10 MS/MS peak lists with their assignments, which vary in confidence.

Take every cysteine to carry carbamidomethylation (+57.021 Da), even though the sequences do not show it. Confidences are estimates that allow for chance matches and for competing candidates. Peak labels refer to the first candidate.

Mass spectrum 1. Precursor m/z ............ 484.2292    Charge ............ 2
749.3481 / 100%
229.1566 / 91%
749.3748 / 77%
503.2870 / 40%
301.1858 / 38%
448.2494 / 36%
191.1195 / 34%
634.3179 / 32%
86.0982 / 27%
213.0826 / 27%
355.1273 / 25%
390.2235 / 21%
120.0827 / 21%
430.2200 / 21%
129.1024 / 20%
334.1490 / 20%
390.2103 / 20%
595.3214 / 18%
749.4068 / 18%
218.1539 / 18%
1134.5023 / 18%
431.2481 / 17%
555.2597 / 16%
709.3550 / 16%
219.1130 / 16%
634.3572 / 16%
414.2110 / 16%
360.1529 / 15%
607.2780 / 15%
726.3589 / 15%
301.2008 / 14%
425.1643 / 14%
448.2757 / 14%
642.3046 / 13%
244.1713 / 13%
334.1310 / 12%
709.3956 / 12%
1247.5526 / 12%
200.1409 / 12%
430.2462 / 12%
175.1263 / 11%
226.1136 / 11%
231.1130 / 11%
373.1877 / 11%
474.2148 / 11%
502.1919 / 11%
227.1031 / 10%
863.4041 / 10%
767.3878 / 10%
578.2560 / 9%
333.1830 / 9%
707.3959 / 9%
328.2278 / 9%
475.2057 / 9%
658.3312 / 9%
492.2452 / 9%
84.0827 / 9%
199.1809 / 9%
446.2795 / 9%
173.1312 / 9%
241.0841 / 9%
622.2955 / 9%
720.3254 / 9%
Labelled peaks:
mz,ion
301.1858,y3 +GPK
448.2494,y4 +F
595.3214,y5 +F
709.3550,y6 +N
129.1024,y1-H2O
430.2462,y4-H2O
241.0841,b2-H2O
355.1273,b3-H2O
502.1919,b4-H2O
120.0827,F immonium
Best match: EENFFGPK
Estimated probability: 85%
Modifications: none | Bonds covered: 4 of 7

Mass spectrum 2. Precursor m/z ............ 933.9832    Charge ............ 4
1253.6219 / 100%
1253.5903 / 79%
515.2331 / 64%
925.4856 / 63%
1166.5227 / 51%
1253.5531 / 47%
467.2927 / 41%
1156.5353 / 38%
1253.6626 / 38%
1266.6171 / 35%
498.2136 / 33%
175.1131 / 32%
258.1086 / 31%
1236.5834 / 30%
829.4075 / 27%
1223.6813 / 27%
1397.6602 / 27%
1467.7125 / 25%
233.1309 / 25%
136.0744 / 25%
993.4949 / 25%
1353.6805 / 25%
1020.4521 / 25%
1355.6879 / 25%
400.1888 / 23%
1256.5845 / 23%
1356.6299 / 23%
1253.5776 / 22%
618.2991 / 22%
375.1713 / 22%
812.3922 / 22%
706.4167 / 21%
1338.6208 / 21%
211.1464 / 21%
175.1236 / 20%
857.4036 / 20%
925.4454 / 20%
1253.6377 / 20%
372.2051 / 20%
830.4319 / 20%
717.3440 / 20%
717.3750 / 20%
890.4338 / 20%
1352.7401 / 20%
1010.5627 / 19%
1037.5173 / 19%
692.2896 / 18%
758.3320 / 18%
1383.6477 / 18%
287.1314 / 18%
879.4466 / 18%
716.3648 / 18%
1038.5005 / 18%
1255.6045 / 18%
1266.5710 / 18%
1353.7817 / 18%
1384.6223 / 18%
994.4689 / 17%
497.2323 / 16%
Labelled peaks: none made
Best match: no confident match

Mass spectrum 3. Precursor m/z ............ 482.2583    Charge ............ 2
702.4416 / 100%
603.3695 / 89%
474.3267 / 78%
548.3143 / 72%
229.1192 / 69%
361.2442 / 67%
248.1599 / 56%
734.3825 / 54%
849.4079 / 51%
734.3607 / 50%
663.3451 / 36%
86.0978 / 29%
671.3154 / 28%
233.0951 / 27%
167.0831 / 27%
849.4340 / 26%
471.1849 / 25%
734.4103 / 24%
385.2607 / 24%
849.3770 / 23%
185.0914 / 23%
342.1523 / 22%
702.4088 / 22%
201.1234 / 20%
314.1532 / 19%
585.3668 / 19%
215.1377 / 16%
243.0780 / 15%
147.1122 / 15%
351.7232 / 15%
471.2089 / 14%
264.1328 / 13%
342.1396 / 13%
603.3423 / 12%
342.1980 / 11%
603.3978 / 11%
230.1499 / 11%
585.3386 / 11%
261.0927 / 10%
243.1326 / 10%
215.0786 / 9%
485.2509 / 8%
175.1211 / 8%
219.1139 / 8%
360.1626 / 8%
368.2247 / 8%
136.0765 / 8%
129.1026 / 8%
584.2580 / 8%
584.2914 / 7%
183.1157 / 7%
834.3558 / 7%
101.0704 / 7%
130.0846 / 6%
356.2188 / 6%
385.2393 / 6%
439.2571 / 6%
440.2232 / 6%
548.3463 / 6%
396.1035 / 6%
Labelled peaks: none made
Best match: none found

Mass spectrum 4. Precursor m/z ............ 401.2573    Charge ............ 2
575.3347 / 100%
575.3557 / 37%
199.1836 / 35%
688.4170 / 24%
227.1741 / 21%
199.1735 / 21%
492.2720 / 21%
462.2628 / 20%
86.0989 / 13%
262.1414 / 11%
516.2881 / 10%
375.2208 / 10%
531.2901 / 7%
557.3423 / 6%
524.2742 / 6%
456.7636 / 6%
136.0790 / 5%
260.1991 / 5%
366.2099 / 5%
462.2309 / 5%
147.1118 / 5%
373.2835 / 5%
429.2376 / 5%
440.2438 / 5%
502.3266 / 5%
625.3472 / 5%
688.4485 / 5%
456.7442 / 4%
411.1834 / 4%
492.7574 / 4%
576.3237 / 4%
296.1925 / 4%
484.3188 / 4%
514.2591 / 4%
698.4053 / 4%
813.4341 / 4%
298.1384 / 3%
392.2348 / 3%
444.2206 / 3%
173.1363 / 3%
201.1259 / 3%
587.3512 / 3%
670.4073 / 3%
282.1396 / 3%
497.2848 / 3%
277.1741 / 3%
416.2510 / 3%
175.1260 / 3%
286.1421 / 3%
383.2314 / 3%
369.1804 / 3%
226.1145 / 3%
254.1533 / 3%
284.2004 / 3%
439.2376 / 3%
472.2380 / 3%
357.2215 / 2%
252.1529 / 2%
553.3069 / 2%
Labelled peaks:
mz,ion
147.1118,y1 +K
262.1414,y2 +D
375.2208,y3 +L
575.3347,y5 +LS
688.4170,y6 +I
227.1741,b2 +LI
670.4073,y6-H2O
Best match: LILSLDK
Estimated probability: 65%
Could also be: ILLSLDK (10%); LLISLDK (10%)
I/L variants: identical fragment masses.

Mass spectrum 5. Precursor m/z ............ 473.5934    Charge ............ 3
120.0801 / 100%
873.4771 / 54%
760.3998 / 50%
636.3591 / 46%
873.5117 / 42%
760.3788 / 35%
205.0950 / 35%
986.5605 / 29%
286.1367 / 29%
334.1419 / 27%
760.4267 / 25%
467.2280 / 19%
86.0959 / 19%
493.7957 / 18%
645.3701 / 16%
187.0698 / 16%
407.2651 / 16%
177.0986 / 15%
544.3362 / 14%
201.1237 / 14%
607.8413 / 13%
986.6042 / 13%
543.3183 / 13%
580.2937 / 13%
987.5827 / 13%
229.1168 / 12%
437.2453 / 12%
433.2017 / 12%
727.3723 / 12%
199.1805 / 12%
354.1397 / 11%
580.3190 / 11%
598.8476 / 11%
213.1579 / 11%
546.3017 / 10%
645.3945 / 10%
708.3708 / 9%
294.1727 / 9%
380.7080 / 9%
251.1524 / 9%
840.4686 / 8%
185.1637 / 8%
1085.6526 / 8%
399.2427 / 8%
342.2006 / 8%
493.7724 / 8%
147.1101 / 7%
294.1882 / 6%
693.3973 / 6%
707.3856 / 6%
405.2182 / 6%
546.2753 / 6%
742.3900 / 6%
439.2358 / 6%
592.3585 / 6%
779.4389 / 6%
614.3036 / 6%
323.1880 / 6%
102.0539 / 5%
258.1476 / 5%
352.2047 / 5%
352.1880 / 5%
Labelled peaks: none made
Best match: no confident match

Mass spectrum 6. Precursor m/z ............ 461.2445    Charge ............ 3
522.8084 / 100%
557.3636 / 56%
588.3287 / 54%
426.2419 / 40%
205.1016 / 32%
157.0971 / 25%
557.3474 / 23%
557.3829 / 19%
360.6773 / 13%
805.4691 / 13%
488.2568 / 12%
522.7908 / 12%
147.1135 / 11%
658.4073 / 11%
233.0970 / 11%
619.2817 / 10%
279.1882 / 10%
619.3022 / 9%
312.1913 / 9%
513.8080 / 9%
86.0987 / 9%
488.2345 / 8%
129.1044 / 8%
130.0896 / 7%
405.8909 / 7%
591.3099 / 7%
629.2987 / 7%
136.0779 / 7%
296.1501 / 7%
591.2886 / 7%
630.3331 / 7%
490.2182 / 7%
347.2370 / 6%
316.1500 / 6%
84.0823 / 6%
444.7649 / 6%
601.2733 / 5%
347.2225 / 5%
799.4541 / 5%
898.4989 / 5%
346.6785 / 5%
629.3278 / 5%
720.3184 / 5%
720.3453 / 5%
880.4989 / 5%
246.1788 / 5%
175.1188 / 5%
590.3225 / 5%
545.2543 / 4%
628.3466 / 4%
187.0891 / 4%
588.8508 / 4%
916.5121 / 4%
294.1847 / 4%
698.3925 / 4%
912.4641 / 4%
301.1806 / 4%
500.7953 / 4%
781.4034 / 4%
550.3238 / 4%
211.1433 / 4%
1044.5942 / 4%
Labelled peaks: none made
Best match: not identified

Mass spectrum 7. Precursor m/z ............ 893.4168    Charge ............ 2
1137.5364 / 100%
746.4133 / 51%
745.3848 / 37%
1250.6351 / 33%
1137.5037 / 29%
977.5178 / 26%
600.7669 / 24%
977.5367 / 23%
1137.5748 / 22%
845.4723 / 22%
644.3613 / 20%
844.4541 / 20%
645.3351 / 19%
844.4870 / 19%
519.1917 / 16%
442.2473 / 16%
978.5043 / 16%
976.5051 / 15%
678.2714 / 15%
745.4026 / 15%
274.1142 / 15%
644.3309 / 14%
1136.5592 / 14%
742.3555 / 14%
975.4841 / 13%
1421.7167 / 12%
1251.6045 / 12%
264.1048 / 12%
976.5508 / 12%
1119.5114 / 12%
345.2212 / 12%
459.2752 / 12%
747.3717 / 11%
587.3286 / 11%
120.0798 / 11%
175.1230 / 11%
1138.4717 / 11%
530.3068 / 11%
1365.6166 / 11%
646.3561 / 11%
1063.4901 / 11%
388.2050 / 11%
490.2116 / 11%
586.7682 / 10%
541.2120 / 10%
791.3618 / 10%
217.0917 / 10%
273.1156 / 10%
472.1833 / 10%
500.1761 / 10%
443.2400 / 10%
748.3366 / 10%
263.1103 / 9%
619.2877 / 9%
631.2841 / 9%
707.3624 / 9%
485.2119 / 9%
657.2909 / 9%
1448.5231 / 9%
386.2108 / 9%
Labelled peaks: none made
Best match: no confident match

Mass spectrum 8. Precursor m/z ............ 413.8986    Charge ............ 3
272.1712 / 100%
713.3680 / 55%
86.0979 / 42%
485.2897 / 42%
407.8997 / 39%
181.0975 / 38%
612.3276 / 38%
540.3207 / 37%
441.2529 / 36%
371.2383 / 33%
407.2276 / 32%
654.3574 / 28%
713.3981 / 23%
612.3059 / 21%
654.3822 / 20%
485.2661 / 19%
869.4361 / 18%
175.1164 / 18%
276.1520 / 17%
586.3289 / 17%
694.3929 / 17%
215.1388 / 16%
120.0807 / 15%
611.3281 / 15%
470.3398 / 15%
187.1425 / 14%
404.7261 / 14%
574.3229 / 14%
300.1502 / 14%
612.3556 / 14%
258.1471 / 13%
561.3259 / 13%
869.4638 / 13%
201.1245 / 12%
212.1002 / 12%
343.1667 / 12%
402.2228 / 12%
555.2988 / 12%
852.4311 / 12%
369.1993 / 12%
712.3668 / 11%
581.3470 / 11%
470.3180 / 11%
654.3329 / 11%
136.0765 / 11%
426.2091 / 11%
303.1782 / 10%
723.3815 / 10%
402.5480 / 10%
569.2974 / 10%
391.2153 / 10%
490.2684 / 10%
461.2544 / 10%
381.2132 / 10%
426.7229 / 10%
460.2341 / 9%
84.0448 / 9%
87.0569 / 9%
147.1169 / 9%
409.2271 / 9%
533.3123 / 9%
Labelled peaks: none made
Best match: unassigned

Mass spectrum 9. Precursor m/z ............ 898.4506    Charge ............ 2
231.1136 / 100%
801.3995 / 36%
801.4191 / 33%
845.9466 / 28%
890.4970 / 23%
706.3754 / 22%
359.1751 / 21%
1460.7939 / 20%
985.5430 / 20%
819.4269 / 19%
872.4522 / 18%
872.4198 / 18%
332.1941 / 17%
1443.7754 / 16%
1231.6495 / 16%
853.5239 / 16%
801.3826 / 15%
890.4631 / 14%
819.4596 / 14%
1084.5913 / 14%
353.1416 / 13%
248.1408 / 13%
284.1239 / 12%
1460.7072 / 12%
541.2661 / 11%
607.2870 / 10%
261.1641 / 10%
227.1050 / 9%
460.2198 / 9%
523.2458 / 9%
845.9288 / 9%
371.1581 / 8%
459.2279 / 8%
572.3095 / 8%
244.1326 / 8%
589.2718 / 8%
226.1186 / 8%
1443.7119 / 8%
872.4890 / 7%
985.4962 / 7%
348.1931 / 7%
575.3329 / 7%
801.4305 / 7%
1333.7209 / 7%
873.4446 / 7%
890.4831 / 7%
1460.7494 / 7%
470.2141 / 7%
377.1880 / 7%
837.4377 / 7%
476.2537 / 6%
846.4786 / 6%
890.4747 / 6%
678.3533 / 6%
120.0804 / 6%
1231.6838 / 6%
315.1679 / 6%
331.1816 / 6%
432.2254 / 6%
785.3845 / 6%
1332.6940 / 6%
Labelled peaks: none made
Best match: no reliable match

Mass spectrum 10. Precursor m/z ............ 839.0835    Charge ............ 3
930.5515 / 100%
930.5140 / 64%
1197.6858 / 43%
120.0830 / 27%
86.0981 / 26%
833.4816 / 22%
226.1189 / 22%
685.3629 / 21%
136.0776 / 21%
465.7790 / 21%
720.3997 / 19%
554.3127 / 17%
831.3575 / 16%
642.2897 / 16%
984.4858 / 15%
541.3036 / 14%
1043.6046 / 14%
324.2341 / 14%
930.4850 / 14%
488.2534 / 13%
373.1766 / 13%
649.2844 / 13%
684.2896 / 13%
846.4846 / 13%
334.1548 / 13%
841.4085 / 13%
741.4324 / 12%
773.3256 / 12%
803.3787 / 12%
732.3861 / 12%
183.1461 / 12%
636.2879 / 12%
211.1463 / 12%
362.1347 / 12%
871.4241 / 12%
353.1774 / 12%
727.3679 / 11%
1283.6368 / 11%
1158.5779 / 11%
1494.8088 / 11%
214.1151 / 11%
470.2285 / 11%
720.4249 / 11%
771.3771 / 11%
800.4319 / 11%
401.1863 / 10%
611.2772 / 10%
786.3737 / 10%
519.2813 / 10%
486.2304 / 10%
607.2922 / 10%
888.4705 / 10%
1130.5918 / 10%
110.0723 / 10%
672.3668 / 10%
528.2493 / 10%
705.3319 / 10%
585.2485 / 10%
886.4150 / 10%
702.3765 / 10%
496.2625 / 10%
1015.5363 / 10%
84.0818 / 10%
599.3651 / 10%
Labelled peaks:
mz,ion
1015.5363,y21²⁺
486.2304,b4
685.3629,b6 +AK
541.3036,b10²⁺
727.3679,b14²⁺
871.4241,b17²⁺ +NSS
84.0818,K-NH3 immonium
86.0981,L/I immonium
Best match: QEDLAKPLSVGLDSNSSTGTPEAAK
Estimated probability: 40%

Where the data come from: The sample comes from Homo sapiens. Protein digestion was performed with trypsin. What were the spectra measured on? TripleTOF 5600.